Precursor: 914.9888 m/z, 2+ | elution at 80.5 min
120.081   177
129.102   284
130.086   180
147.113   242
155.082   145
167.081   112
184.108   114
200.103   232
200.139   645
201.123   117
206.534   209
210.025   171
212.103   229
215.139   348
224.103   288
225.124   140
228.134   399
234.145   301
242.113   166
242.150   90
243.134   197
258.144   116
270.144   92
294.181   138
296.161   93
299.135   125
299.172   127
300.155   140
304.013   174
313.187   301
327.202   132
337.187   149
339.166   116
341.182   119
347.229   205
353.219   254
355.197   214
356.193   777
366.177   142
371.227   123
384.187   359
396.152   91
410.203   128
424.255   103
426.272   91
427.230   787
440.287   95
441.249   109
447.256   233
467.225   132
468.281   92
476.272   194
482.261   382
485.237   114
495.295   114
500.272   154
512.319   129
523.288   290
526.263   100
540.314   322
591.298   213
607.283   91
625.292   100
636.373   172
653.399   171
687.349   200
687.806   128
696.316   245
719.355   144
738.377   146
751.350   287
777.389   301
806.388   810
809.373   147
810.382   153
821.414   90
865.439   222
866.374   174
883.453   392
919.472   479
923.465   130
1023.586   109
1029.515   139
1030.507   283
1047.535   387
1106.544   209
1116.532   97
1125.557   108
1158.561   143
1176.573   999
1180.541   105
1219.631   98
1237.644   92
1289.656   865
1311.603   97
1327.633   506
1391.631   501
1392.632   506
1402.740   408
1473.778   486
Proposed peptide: NLQALLEQLSQDELSK (confidence 99%)
Mods: none | Mass error: +2.9 ppm | Explained intensity: 53% | Observed mass: 1827.963 Da | Cleavage: one end was not made by the enzyme | Order taken from the database: N1-L2
Peaks accounted for: y1-H2O = 129.102, y1-NH3 = 130.086, y1 = 147.113, internal QA = 200.103, a2 = 200.139, internal LS = 201.123, internal LE-CO = 215.139, internal LE-H2O = 225.124, b2 = 228.134, y2 = 234.145, internal LQ = 242.150, internal LE = 243.134, internal LQA = 313.187, b3-NH3 = 339.166, y3 = 347.229, b3 = 356.193, b4-NH3 = 410.203, internal LQAL = 426.272, b4 = 427.230, y4 = 476.272, a5 = 512.319, b5-NH3 = 523.288, b5 = 540.314, y5 = 591.298, b6-NH3 = 636.373, b6 = 653.399, y6 = 719.355, y7 = 806.388, y8 = 919.472, b9 = 1023.586, y9-H2O = 1029.515, y9-NH3 = 1030.507, y9 = 1047.535, y10-H2O = 1158.561, y10 = 1176.573, y11 = 1289.656, y12 = 1402.740, y13 = 1473.778

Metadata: Derived from Homo sapiens. Recorded for this sample: material: oocyte (single cell); time: germinal vesicle stage; treatment: none (immature). Protein digestion was performed with trypsin. Mass spectrometer: Q Exactive HF. Fragmentation method: HCD.